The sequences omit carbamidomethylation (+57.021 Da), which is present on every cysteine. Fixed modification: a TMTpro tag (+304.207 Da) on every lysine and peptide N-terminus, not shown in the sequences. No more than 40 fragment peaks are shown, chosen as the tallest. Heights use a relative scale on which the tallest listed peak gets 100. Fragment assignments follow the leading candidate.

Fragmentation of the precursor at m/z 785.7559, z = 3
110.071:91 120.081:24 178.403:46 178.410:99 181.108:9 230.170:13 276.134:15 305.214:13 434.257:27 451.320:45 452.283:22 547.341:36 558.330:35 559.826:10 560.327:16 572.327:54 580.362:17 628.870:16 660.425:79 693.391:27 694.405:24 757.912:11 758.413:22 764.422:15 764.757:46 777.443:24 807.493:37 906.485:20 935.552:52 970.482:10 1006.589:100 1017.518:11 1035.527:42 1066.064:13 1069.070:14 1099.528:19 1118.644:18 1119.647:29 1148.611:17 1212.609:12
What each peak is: 1006.589 -> b6, 110.071 -> immonium H, 660.425 -> b3, 572.327 -> b7^2, 935.552 -> b5, 451.320 -> y1, 1035.527 -> y6-CH4SO, 807.493 -> b4, 547.341 -> b2, 434.257 -> b1, 693.391 -> b9^2, 777.443 -> y4-CH4SO, 120.081 -> immonium F, 694.405 -> y3, 906.485 -> y5-CH4SO, 1099.528 -> y6, 1148.611 -> y7-CH4SO, 580.362 -> y2, 628.870 -> b8^2, 764.422 -> p-CH4SO^3, 276.134 -> int. FQ, 305.214 -> intact tag, 1212.609 -> y7, 757.912 -> b10^2, 970.482 -> y5
Candidates, best first:
1) EIIFQAHIEEM[+15.9949]NEK | 99%
Elemental formula: C92[13C]14H169N21[15N]4O32S
Monoisotopic mass: 2354.2437 Da
Error: +0.9 ppm
Matched intensity: 67%
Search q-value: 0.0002
From protein: Golgin subfamily A member 4 (GOLGA4, Q13439)
Protein positions: 661-674
Species: Homo sapiens

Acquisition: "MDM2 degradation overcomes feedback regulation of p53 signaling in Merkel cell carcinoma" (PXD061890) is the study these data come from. Derived from Homo sapiens. The sample was digested using trypsin. The spectra come from Orbitrap Fusion Lumos, and fragmentation was by HCD.